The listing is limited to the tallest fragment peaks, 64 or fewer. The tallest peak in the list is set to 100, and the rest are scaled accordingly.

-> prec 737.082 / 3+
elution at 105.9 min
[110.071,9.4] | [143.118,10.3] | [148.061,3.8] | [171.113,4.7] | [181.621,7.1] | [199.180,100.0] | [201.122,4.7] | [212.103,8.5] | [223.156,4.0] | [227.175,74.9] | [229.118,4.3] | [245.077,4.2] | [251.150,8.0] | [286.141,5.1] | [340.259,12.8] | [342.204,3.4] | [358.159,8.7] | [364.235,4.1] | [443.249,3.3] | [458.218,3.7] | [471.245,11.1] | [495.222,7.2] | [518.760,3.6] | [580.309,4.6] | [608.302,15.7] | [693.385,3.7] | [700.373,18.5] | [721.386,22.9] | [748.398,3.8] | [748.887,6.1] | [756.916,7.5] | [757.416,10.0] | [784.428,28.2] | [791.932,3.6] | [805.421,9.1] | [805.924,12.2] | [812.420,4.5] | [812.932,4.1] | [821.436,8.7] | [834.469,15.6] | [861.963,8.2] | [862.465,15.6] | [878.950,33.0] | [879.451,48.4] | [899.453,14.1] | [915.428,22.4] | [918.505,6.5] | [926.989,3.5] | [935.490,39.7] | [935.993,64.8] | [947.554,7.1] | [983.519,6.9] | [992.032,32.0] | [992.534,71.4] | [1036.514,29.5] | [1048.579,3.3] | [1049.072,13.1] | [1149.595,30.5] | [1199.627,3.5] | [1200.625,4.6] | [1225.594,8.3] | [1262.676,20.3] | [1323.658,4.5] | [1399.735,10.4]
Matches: {"LLIIDEIHLLHDNRGPVLE": 0.99}
Chemical formula: C100H165N27O29
Specificity: one end was not made by the enzyme
Order not shown by the fragments: N13-L18
Peaks accounted for:
110.071  imm(H)
148.061  y1
199.180  a2
201.122  internal ID-CO
223.156  internal IH-CO
227.175  b2
229.118  internal ID
245.077  internal DE
251.150  internal IH
340.259  b3
342.204  y3-H2O
358.159  internal IDE
364.235  internal IHL
471.245  internal IIDE
495.222  internal DEIH
518.760  y9^2+
700.373  y12^2+
748.398  y13-NH3^2+
756.916  y13^2+
757.416  y13^2+ iso1
784.428  y7
821.436  y14^2+
878.950  y15^2+
879.451  y15^2+ iso1
899.453  y8
935.490  y16^2+
935.993  y16^2+ iso1
947.554  b8
983.519  y17-NH3^2+
992.032  y17^2+
992.534  y17^2+ iso1
1036.514  y9
1048.579  y18^2+
1149.595  y10
1262.676  y11
1399.735  y12

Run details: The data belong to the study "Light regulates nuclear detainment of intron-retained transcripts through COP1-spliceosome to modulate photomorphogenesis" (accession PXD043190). Origin (species): Arabidopsis thaliana. Sample details: genotype: DCS3 overexpression (HA tag); treatment: immunoprecipitation bait DCS3 (HA tag). Proteolysis: trypsin. Spectra from Orbitrap Fusion, fragmentation method HCD.